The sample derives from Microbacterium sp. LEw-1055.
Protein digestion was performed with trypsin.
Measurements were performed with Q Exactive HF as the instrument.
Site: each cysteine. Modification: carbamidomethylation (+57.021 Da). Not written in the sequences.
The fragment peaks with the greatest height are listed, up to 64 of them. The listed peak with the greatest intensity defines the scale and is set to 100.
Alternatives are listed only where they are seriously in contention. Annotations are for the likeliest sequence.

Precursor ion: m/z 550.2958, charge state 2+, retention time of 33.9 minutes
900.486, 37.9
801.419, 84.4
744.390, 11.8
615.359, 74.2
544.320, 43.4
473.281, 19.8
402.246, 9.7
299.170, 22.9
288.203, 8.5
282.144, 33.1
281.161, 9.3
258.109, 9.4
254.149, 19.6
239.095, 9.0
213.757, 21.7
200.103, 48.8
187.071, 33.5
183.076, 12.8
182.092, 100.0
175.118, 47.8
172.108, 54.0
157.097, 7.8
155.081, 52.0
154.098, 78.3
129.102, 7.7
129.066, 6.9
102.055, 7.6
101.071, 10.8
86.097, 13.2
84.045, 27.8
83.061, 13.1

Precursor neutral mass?
It is 1098.577 Da, since (m/z − 1.00728) × 2 gives that value.

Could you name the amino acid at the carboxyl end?
The residue is arginine (R).

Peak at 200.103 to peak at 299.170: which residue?
The gap comes to 99.067. The residue that fits is valine (V), residue mass 99.068.

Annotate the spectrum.
  182.09 b2-18
  801.42 y8
  615.36 y6
  172.11 a2
  200.10 b2
  175.12 y1
  544.32 y5
  900.49 y9
  187.07 internal GE
  282.14 b3-17
  84.05 imm E-18
  299.17 b3
  473.28 y4
  86.10 imm L/I
  183.08 b2-17
  744.39 y7
  101.07 a1
  402.25 y3
  258.11 internal GEA
  281.16 b3-18
  288.20 y2
  157.10 internal VG
  129.10 internal VG-28
  102.06 imm E

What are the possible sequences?
QAVGEAAANIR
How sure: confident, 99%